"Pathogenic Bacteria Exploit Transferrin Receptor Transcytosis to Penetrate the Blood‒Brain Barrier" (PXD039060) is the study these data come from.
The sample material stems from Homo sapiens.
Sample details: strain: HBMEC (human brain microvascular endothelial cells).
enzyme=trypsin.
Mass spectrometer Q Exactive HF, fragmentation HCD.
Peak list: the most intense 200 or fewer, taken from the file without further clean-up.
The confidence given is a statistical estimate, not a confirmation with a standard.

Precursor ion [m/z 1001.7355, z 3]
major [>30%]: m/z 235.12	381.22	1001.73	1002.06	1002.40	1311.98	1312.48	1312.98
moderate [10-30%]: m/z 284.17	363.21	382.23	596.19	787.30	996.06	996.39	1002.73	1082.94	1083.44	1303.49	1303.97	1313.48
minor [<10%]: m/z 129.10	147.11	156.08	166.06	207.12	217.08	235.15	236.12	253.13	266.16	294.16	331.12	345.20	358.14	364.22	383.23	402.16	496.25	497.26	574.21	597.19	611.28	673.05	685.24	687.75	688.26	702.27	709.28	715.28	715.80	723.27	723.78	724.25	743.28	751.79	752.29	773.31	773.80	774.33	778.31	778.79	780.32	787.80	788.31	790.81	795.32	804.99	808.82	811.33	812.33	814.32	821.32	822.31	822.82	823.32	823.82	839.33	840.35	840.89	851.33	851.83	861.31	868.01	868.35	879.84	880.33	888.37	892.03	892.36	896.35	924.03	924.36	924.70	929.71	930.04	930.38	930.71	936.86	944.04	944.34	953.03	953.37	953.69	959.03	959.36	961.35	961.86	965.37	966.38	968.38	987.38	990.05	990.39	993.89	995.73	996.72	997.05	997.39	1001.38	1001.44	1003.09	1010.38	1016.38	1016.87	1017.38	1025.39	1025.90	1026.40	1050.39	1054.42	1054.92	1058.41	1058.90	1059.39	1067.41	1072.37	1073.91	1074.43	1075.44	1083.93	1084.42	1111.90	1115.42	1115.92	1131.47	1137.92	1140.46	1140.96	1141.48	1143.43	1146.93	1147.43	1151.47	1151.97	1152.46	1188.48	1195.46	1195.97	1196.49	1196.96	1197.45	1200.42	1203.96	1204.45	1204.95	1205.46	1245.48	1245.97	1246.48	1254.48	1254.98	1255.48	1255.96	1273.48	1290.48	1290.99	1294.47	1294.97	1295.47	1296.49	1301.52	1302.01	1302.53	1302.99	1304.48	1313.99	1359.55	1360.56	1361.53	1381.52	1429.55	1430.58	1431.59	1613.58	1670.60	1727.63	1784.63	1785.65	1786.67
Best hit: no reliable match